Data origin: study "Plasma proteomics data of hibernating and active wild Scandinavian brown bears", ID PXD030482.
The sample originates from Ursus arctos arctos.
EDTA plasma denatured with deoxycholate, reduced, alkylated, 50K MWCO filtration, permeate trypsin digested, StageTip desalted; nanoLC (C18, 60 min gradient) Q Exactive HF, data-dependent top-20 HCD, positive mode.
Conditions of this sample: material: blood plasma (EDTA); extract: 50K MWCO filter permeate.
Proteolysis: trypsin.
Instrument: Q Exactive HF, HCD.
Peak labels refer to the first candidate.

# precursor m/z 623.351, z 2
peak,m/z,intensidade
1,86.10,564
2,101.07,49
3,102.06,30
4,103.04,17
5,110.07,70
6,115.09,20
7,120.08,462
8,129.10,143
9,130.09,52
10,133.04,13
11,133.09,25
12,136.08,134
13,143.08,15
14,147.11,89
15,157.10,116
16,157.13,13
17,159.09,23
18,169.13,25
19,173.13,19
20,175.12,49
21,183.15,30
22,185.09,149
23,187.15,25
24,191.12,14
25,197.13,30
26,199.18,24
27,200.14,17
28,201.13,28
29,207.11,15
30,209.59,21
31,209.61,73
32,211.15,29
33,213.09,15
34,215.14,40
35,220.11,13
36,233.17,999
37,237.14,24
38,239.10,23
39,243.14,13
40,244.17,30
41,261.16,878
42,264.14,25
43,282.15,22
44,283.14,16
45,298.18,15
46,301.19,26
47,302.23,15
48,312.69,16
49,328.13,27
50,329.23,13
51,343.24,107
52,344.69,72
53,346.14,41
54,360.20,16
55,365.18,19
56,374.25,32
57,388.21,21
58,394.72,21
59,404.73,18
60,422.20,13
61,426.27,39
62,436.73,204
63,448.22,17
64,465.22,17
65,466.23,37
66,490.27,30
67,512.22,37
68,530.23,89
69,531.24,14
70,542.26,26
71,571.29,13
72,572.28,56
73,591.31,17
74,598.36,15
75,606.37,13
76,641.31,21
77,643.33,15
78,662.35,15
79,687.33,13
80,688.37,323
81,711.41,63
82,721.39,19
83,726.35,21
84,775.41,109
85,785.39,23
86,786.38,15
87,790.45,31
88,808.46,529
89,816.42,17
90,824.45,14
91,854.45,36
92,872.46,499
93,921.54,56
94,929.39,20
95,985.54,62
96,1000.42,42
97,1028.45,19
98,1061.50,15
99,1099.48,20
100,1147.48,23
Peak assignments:
147.11 y1 +K
343.24 y3 +PV
490.27 y4 +M[Oxidation]
591.31 y5 +T
688.37 y6 +P
344.69 y6 2+
775.41 y7 +S
388.21 y7 2+
872.46 y8 +P
436.73 y8 2+
985.54 y9 +I
261.16 b2 +FI
374.25 b3 +I
129.10 y1-H2O
130.09 y1-NH3
426.27 y4-CH4SO
312.69 y6-CH4SO 2+
711.41 y7-CH4SO
808.46 y8-CH4SO
854.45 y8-H2O
404.73 y8-CH4SO 2+
921.54 y9-CH4SO
233.17 a2
157.10 internal-PS-CO
169.13 internal-PV-CO
183.15 internal-IP-CO
185.09 internal-PS
197.13 internal-PV
211.15 internal-IP
264.14 internal-PSP-H2O
282.15 internal-PSP
298.18 internal-IPS
328.13 internal-PTM[Oxidation]-H2O
346.14 internal-PTM[Oxidation]
530.23 internal-PSPTM[Oxidation]
542.26 internal-PTM[Oxidation]PV
86.10 immonium L/I
120.08 immonium F
Likeliest peptide: FIIPSPTM[Oxidation]PVK
Probability correct: 99%
Chemical formula: C59H96N12O15S
Theoretical neutral mass: 1244.6839 Da
Bond coverage: 8 of 10
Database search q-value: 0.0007
Neutral mass: 1244.687 Da
Stretches of unproven order: F1-I2, P9-V10